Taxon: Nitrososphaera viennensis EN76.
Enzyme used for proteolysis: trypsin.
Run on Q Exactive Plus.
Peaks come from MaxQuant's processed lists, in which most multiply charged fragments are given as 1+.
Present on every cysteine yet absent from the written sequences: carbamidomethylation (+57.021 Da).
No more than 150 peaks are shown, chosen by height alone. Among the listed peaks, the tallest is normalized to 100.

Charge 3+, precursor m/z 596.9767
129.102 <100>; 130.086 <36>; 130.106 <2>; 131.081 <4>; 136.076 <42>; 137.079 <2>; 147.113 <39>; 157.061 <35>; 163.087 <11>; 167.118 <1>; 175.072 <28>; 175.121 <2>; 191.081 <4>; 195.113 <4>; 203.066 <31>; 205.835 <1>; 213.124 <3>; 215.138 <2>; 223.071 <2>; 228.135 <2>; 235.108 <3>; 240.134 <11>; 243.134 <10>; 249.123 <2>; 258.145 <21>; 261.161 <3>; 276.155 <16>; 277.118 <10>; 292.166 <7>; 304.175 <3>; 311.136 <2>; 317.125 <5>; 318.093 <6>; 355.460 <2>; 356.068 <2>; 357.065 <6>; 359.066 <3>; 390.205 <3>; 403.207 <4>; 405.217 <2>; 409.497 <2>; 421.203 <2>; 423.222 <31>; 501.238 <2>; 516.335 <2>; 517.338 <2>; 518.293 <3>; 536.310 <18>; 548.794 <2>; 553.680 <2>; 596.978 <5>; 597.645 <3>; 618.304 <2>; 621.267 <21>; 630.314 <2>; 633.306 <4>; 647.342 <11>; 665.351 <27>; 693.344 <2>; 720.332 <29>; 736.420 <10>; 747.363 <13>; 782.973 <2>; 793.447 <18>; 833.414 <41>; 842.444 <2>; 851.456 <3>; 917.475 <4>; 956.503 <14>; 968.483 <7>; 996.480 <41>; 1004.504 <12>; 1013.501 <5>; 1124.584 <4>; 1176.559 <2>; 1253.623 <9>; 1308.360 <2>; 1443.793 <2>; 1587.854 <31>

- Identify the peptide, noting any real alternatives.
  SDDFRVLYKEIFEK
Match confidence: 99%

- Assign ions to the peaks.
  147.113 = y(1) | 276.155 = y(2) | 423.222 = y(3) | 536.310 = y(4) | 665.351 = y(5) | 793.447 = y(6) | 956.503 = y(7) | 736.420 = y(11)++ | 851.456 = y(13)++ | 203.066 = b(2) | 318.093 = b(3) | 621.267 = b(5) | 311.136 = b(5)++ | 720.332 = b(6) | 833.414 = b(7) | 996.480 = b(8) | 1124.584 = b(9) | 1253.623 = b(10) | 129.102 = y(1)-H2O | 130.086 = y(1)-NH3 | 258.145 = y(2)-H2O | 405.217 = y(3)-H2O | 518.293 = y(4)-H2O | 647.342 = y(5)-H2O | 842.444 = y(13)-H2O++ | 618.304 = b(10)-H2O++ | 175.072 = a(2) | 968.483 = a(8) | 596.978 = parent+++ | 215.138 = internal EI-CO | 243.134 = internal EI | 249.123 = internal FE-CO | 261.161 = internal IF | 277.118 = internal FE | 292.166 = internal YK | 304.175 = internal FR | 390.205 = internal EIF | 136.076 = Y immonium | 130.106 = y(1)-H2O isotope | 137.079 = Y immonium isotope